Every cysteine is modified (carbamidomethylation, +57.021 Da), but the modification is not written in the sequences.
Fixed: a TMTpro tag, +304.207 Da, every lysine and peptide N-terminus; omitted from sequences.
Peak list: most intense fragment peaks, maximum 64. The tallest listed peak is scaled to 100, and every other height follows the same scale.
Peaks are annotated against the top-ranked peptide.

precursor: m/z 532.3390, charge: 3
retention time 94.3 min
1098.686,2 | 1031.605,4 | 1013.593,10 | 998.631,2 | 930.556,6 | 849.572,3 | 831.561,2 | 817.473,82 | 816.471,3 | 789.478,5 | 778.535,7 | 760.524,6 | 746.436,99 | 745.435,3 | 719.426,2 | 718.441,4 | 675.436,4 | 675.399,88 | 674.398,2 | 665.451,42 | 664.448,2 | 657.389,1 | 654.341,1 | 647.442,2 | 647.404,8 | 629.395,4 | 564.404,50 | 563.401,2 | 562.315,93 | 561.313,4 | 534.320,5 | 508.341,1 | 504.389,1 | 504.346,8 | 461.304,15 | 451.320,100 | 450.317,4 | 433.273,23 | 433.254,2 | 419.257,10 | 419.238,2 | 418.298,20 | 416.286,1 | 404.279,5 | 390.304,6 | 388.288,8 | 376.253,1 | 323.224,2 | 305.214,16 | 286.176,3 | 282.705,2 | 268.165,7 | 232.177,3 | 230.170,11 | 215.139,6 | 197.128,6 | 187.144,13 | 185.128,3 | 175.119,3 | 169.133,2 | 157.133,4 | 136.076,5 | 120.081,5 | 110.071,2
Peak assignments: y1 451.320, y2 564.404, y2++ 282.705, y3 665.451, y4 778.535, y5 849.572, b1 433.273, b2 562.315, b3 675.399, b4 746.436, b5 817.473, b6 930.556, b7 1031.605, y3-H2O 647.442, y4-H2O 760.524, y5-H2O 831.561, y5-H2O++ 416.286, y7-H2O++ 508.341, b3-H2O 657.389, b7-H2O 1013.593, a2 534.320, a3 647.404, a4 718.441, a5 789.478, internal LA-CO 157.133, internal LA 185.128, internal LT-CO 187.144, internal LT-H2O 197.128, internal LT 215.139, internal ALT-H2O 268.165, internal ALT 286.176, whole tag 305.214
Interpretation: QELAALTLK 99%
PTMs: only the fixed ones
Chemical formula: C60[13C]14H129N13[15N]4O20
Precursor error: +0.1 ppm
Share of listed intensity explained: 83%
Cleavages seen: 8 of 8
From protein: SUN domain-containing protein 2 (Sun2, Q8BJS4)
Protein positions: 437-445
Taxon: Mus musculus

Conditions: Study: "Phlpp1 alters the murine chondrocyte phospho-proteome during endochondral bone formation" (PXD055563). The origin of the sample is Mus musculus. Sample details: material: chondrocytes; extract: total protein (unenriched); fraction: 01. Protease: trypsin. Instrument of acquisition: Orbitrap Fusion Lumos.